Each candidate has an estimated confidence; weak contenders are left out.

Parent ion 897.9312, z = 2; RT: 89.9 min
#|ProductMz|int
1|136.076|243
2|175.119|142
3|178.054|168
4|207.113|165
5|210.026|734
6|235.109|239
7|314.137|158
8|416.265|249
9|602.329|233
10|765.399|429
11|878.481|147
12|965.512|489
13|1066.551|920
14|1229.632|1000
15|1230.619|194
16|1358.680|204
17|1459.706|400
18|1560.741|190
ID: YATTEYTSLYADQIR
Confidence: 0.99
Modifications: none
Calculated mass: 1793.8472 Da
Matched intensity: 80%
Bond coverage: 11 of 14
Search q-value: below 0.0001
Neutral mass: 1793.848 Da
Interpreted peaks: 136.076 imm Y, 175.119 y1+, 207.113 a2+, 235.109 b2+, 416.265 y3+, 602.329 y5+, 765.399 y6+, 878.481 y7+, 965.512 y8+, 1066.551 y9+, 1229.632 y10+, 1358.680 y11+, 1459.706 y12+, 1560.741 y13+

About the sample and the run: Proteolytic enzyme: trypsin. Recorded on Q Exactive.